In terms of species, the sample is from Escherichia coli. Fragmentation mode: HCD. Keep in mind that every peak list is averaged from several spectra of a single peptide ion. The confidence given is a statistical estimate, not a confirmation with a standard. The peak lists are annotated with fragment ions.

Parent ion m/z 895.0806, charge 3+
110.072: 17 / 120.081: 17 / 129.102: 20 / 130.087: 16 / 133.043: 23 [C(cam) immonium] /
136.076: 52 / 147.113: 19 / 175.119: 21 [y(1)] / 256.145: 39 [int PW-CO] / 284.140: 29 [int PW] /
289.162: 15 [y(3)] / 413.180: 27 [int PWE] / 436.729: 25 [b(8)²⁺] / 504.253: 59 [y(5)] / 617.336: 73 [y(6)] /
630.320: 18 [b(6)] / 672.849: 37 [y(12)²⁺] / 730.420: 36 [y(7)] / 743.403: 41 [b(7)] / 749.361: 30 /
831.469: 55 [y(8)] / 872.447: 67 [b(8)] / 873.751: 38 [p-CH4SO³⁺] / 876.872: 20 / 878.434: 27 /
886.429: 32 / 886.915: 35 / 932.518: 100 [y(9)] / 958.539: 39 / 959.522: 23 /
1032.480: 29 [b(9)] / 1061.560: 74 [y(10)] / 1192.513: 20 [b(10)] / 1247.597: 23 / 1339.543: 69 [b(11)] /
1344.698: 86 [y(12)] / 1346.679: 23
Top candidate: RGEVTSLEC[+57.0215]C[+57.0215]M[+15.9949]PWETTLLNTGGR
Conf.: very high, 99%
Lower-ranked matches: none close
Theoretical neutral mass: 2682.2200 Da | Residues the ladder does not order: R1-S6, P12-W13, N19-T20